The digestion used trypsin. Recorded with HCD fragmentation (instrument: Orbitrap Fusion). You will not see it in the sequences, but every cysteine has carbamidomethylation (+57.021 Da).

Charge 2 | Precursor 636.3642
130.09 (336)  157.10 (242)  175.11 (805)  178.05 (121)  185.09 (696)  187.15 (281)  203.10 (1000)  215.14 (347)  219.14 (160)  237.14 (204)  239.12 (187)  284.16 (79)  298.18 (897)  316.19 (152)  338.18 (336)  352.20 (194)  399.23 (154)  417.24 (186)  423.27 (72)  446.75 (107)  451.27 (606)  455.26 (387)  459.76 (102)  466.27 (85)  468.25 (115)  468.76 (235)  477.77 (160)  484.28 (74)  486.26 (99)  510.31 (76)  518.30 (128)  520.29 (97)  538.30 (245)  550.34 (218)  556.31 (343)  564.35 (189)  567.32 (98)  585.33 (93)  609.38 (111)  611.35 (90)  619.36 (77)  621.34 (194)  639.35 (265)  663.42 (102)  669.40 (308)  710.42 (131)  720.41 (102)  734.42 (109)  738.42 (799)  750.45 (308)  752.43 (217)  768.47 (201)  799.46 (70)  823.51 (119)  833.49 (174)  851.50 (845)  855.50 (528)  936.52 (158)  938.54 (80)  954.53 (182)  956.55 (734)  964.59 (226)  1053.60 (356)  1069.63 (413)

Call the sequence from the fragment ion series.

Precursor m/z 636.3642 at 2+ works out to 1270.714 Da neutral mass.

Beginning at water plus a proton (19.018), read the y ions from the C-terminus:
y2 219.14: +200.12 = a gap, perhaps L/I + S, or T + V
y4 455.26: +236.12 = a gap, perhaps H + V
y5 556.31: +101.05 = T
y6 669.40: +113.09 = L/I
y7 768.47: +99.07 = V
y8 855.50: +87.03 = S
y9 956.55: +101.05 = T
y10 1069.63: +113.08 = L/I
The whole peptide (MH+) lies 202.09 above the last y ion, matching a gap, perhaps A + M, or T + T

For the b series, read from the N-terminus and start from a proton (1.007):
b2 203.10: +202.09 = a gap, perhaps A + M, or T + T
b3 316.19: +113.09 = L/I
b4 417.24: +101.05 = T
b? 954.53: +537.29 = a gap that this step does not resolve
b? 1053.60: +99.07 = V
From: last b ion; to: whole peptide (MH+ - H2O); difference: 200.11 = a gap, perhaps L/I + S, or T + V

From b 954.53, y 455.26 and the neutral mass: 137.06 = H

The steps fix [202.09]LTSVLTHV[200.12], where a mass stands for residues that they leave open. L stands for leucine or isoleucine, which have the same mass.

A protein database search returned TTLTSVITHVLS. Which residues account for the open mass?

202.09 Da is TT, whose residues add up to 202.095.
200.12 Da is LS, whose residues add up to 200.116.
Total: 1270.713 Da calculated, 1270.714 Da from the precursor.

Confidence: almost certain
Fragment ions: 203.10 = b2, 298.18 = b3-H2O, 175.11 = a2, 956.55 = y9, 185.09 = b2-H2O, 451.27 = internal-VITH, 855.50 = y8, 1069.63 = y10, 455.26 = y4, 1053.60 = b10, 215.14 = internal-TL, 556.31 = y5, 338.18 = internal-THV, 750.45 = y7-H2O, 669.40 = y6, 187.15 = internal-TL-CO, 538.30 = y5-H2O, 468.76 = b9-H2O^2, 237.14 = internal-HV, 768.47 = y7, 352.20 = internal-ITH, 239.12 = internal-TH, 417.24 = b4, 954.53 = b9, 477.77 = b9^2, 219.14 = y2, 936.52 = b9-H2O, 399.23 = b4-H2O, 316.19 = b3, 518.30 = b10-H2O^2, 486.26 = b5-H2O, 585.33 = b6-H2O, 938.54 = y9-H2O, 799.46 = b8-H2O